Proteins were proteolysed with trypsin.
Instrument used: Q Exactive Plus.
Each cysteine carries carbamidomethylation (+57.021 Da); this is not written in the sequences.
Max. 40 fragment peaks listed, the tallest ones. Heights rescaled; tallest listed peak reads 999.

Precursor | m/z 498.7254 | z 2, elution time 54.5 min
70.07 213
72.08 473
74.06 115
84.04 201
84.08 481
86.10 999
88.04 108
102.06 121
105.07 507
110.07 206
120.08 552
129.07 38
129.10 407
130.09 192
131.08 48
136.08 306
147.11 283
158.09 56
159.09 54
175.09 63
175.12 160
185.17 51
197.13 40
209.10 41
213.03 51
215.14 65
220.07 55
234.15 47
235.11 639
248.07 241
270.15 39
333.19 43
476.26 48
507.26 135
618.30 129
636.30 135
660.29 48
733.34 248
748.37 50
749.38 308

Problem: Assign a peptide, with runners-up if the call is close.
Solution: SCLESSWK
Probability correct: 99%

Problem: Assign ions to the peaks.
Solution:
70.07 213 ?
72.08 473 ?
74.06 115 ?
84.04 201 Imm-E-H2O
84.08 481 Imm-K-NH3
86.10 999 Imm-L/I
88.04 108 ?
102.06 121 Imm-E
105.07 507 ?
110.07 206 ?
120.08 552 ?
129.07 38 ?
129.10 407 y(1)-H2O
130.09 192 y(1)-NH3
131.08 48 ?
136.08 306 ?
147.11 283 y(1)
158.09 56 ?
159.09 54 Imm-W
175.09 63 ?
175.12 160 ?
185.17 51 ?
197.13 40 ?
209.10 41 ?
213.03 51 ?
215.14 65 ?
220.07 55 a(2)
234.15 47 ?
235.11 639 ?
248.07 241 b(2)
270.15 39 ?
333.19 43 y(2)
476.26 48 ?
507.26 135 y(4)
618.30 129 ?
636.30 135 y(5)
660.29 48 ?
733.34 248 ?
748.37 50 ?
749.38 308 y(6)

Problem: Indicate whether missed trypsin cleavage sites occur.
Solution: It has none.

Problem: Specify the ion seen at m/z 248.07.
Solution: The ion b(2) accounts for m/z 248.07: the first 2 residues (SC), charge 1+.